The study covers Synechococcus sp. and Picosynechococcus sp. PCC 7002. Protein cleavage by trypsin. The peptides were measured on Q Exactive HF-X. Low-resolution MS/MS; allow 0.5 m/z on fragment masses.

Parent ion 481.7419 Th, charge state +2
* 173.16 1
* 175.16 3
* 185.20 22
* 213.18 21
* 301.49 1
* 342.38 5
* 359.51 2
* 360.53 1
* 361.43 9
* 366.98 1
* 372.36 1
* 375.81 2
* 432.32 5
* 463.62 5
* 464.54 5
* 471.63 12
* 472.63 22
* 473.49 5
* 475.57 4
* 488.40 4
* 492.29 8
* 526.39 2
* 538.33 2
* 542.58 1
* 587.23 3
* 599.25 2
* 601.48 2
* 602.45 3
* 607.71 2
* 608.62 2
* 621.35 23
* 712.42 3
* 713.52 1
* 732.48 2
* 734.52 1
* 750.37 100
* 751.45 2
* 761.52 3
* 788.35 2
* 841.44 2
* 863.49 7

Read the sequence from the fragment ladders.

For the precursor at m/z 481.7419 in charge state 2+, the neutral mass is 961.469 Da.

y ladder as read from the C-terminus, with water plus a proton (19.018) as the base:
y1 175.16: +156.14 = R
y2 361.43: +186.27 = W
y3 492.29: +130.86 = M
y4 621.35: +129.06 = E
y5 750.37: +129.02 = E
y6 863.49: +113.12 = L/I
Intact peptide (MH+) less the final y ion: 98.99 = V

Take a proton (1.007) as the start and read the b series from the N-terminus:
b2 213.18: +212.17 = a gap (could be D + P, or L/I + V, in either order)
b3 342.38: +129.20 = E
b5 602.45: +260.07 = a gap (could be E + M, or F + L/I, or L/I + M(+15.99), or P + Y, in either order)
End of the b ladder to MH+ - H2O: 342.02 = a gap (could be R + W, in either order)

Matched to VLEEMWR, 961.469 Da calc. The mass differences alone cannot distinguish L from I.

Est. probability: 0.99
Peak assignments: y1 175.16, y2 361.43, y3 492.29, y4 621.35, y5 750.37, y6 863.49, y6++ 432.32, b2 213.18, b3 342.38, b5 602.45, a2 185.20, precursor-H2O++ 472.63, y5 iso1 751.45